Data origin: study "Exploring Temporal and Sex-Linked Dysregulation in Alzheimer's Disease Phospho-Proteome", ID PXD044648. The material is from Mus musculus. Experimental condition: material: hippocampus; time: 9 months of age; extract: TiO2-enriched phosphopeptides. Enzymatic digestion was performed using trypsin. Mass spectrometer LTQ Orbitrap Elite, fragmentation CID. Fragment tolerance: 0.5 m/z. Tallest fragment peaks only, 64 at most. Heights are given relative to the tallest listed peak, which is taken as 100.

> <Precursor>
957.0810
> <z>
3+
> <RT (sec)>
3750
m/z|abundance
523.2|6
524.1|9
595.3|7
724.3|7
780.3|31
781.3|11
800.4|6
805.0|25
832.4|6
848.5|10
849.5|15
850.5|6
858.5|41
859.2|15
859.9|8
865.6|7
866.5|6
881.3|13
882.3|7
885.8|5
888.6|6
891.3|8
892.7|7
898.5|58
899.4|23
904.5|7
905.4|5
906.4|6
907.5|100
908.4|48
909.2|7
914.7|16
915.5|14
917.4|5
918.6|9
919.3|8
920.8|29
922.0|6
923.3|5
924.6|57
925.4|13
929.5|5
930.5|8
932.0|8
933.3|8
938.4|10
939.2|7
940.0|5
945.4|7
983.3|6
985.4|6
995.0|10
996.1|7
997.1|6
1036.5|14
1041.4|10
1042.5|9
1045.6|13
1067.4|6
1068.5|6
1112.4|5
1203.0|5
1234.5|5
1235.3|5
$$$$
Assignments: 523.2 (y5), 780.3 (y7), 781.3 (y7 M+1), 849.5 (b15-H2O++), 858.5 (b15++), 881.3 (y8), 882.3 (y8 M+1), 914.7 (b16++), 924.6 (precursor-H3PO4+++), 995.0 (b17++), 1036.5 (y19-H3PO4++ or b18-H2O++), 1041.4 (y9), 1042.5 (y9 M+1), 1045.6 (b18++)
Putative peptide: VRPYIAEGES[+79.9663]DTDSDLC[+57.0215]TPC[+57.0215]GPPPR
Conf.: 40%
Lower-ranked matches: VRPYIAEGESDTDS[+79.9663]DLC[+57.0215]TPC[+57.0215]GPPPR, 30%; VRPYIAEGESDT[+79.9663]DSDLC[+57.0215]TPC[+57.0215]GPPPR, 15%; VRPY[+79.9663]IAEGESDTDSDLC[+57.0215]TPC[+57.0215]GPPPR, 5%
The doubt is over which residue is modified.